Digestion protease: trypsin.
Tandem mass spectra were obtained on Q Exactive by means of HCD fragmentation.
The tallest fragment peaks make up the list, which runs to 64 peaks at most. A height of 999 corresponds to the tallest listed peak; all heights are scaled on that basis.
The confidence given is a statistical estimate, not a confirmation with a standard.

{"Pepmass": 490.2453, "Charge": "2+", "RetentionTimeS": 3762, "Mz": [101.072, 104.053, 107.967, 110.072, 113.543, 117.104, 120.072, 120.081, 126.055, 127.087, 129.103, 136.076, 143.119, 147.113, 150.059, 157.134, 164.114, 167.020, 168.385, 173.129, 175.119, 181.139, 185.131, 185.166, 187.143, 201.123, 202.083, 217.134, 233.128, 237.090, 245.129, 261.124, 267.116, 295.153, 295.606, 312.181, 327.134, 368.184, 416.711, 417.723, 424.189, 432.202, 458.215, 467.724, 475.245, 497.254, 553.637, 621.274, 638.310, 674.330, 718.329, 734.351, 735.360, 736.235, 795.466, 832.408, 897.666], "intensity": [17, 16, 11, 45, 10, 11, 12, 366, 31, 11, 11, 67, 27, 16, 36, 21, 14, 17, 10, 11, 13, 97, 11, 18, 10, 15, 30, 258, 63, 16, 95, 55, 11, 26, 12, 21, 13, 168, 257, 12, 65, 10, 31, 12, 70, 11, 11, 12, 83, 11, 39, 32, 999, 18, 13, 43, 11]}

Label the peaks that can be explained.
104.053,immonium M
120.081,immonium F
136.076,immonium Y
164.114,y_1-NH3
181.139,y_1
217.134,a_2
233.128,internal PY-CO
245.129,b_2
261.124,internal PY
295.153,y_2-NH3
312.181,y_2
327.134,internal YY
368.184,y_5++
416.711,y_6++
424.189,internal PYY
458.215,y_3-NH3
475.245,y_3
638.310,y_4
718.329,y_5-NH3
735.360,y_5
832.408,y_6

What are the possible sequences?
FPPYYMR(+6)
Confidence: 99%

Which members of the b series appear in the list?
b2.